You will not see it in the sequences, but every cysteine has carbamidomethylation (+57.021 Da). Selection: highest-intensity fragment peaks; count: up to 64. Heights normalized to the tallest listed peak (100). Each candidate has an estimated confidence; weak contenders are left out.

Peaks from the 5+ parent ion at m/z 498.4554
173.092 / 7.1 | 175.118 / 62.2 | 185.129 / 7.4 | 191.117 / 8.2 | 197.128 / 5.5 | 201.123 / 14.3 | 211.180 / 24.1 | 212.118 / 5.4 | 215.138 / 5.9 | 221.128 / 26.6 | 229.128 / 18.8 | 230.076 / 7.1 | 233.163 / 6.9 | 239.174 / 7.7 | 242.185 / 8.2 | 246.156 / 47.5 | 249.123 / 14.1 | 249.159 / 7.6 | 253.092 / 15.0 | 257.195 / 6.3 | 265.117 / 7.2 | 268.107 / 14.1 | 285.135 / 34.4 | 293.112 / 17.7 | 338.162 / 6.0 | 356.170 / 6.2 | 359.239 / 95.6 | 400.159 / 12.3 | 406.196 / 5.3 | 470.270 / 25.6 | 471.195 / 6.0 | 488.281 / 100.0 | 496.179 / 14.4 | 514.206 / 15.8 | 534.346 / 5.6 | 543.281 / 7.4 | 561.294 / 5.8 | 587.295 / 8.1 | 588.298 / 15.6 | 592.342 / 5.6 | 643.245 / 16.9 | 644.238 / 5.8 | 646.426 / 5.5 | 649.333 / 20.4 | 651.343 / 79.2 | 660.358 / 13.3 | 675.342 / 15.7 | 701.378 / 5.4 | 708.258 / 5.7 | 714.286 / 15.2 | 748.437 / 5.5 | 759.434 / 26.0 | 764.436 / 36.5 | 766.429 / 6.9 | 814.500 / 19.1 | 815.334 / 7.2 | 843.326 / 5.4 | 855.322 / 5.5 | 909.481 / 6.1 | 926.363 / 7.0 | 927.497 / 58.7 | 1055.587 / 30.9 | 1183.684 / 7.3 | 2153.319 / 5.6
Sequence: TAFHDNEETFLKKYLYEIAR [0.99]
Elemental formula: C115H170N28O34 | Theoretical neutral mass: 2487.2434 Da | Bonds covered: 11 of 19 | Organism: Homo sapiens | Neutral mass: 2487.241 Da | Residues the ladder does not order: T1-A2, F3-E7, E8-L11
Matched peaks: {"175.118": "y1", "246.156": "y2", "359.239": "y3", "488.281": "y4", "651.343": "y5", "764.436": "y6", "927.497": "y7", "1055.587": "y8", "1183.684": "y9", "592.342": "y9++", "173.092": "b2", "815.334": "b7", "229.128": "y2-NH3", "470.270": "y4-H2O", "909.481": "y7-H2O", "926.363": "b8-H2O", "514.206": "b9-H2O++", "185.129": "internal-IA", "221.128": "internal-TF-CO", "230.076": "internal-DN", "242.185": "internal-LK", "249.123": "internal-TF", "253.092": "internal-HD", "257.195": "internal-KK", "265.117": "internal-YE-CO", "285.135": "internal-FH", "293.112": "internal-YE", "356.170": "internal-AFH", "400.159": "internal-FHD", "406.196": "internal-LYE", "471.195": "internal-AFHD", "496.179": "internal-HDNE"}

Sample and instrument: Derived from Homo sapiens. Sample details: material: colon mucosa biopsy; clinical group: rheumatoid arthritis, gastrointestinal healthy; method: label-free LC-MS/MS, Q Exactive Plus, positive DDA. Fragmentation by HCD.